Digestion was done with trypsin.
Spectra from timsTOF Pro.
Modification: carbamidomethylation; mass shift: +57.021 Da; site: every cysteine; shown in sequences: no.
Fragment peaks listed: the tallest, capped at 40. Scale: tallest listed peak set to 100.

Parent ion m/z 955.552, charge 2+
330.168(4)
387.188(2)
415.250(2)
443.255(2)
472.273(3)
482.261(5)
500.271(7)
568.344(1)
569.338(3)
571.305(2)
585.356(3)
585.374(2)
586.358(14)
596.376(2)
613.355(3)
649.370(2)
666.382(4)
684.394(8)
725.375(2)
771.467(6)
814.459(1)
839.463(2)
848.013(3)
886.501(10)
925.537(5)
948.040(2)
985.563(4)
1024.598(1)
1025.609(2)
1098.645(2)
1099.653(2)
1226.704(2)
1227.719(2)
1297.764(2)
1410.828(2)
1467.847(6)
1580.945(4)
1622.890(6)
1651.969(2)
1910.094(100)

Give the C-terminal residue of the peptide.
The residue is lysine (K).

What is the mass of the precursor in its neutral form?
1909.089 Da, from (m/z − 1.00728) × 2.

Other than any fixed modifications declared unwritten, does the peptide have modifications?
No, nothing to report.

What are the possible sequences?
TDLLGLAQLVDGKPSAAIK
Match confidence: 0.99

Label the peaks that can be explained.
330.168 = b3; 443.255 = b4; 472.273 = y5-NH3; 482.261 = b5-H2O; 500.271 = b5; 568.344 = y6-H2O; 569.338 = y6-NH3; 585.356 = a6; 586.358 = y6; 613.355 = b6; 649.370 = y13++; 666.382 = b7-H2O; 684.394 = b7; 771.467 = y8; 886.501 = y9; 925.537 = b9; 985.563 = y10; 1024.598 = b10; 1025.609 = b10 isotope; 1098.645 = y11; 1099.653 = y11 isotope; 1226.704 = y12; 1297.764 = y13; 1410.828 = y14; 1467.847 = y15; 1580.945 = y16; 1910.094 = prec

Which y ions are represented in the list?
y6, y8, y9, y10, y11, y12, y13, y14, y15 and y16.

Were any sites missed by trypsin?
It has none.

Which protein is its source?
Tetratricopeptide repeat family protein (CCNA_01479, A0A0H3C7F9), residues 603 to 621.

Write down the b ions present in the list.
b3, b4, b5, b6, b7, b9 and b10.